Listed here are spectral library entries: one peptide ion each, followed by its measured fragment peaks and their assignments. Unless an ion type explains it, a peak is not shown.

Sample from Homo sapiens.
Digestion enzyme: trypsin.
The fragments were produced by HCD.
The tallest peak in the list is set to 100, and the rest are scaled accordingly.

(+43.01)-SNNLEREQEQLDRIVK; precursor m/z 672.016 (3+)
147.1127 51% y1
201.1239 40% LD-CO internal
229.0948 11% NN internal
229.1182 39% LD internal
258.1873 34% y4^2
342.1021 13% b3-NH3
359.1310 36% b3
515.3680 15% y4
630.3958 33% y5
666.3423 100% prec-NH3^3
683.8126 11% b11-H2O^2
707.3970 15% y11^2
743.4750 68% y6
762.9053 11% y12-H2O^2
771.9140 72% y12^2
819.9390 11% y13-NH3^2
828.4688 68% y13^2
854.5128 14% y7-NH3
871.5445 29% y7
876.9654 30% y14-NH3^2
885.4717 67% y14^2
934.4772 48% b15^2
942.4972 16% y15^2
1000.5784 16% y8
1014.4653 12% b8
Conf.: very high, 99%

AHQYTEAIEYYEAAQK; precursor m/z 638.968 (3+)
101.0712 12% immonium Q
102.0552 31% immonium E
110.0714 14% immonium H
129.1020 29% y1-H2O
130.0859 16% y1-NH3
136.0755 100% immonium Y
147.1125 39% y1
209.1035 14% b2
258.1437 16% y2-NH3
275.1712 11% y2
337.1595 15% b3
346.2077 17% y3
364.1471 12% YEA internal
417.2443 35% y4
500.2262 16% b4
546.2885 29% y5
709.3517 48% y6
712.2990 11% b6-H2O
730.3061 28% b6
783.3430 8% b7-H2O
801.3502 78% b7
872.4124 40% y7
914.4367 17% b8
1001.4542 27% y8
1043.4712 15% b9
Conf.: very high, 99%

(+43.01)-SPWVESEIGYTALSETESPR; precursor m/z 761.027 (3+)
102.0549 10% immonium E
136.0759 79% immonium Y
145.0973 5% TA-CO internal
159.0915 10% immonium W
173.0920 7% TA internal
175.1191 12% y1
201.1234 6% LS internal
210.0877 11% b2-H2O
217.0816 8% ES internal
228.0986 5% b2
255.1451 11% y2-NH3
256.1446 11% PW-CO internal
272.1716 16% y2
284.1390 24% PW internal
304.1298 23% GYT-H2O internal
322.1391 5% GYT internal
359.2040 30% y3
383.2064 10% PWV internal
386.1823 5% a3
414.1779 10% b3
470.2396 6% y4-H2O
488.2479 14% y4
512.2510 17% PWVE internal
513.2466 11% b4
589.2945 37% y5
599.2820 10% PWVES internal
700.3260 9% y6-H2O
718.3365 32% y6
728.3220 14% PWVESE internal
787.3619 13% y7-H2O
805.3687 100% y7
900.4446 9% y8-H2O
918.4548 53% y8
989.4901 30% y9
1090.5388 21% y10
1292.6249 12% y12-H2O
1310.6327 12% y12
Conf.: very high, 99%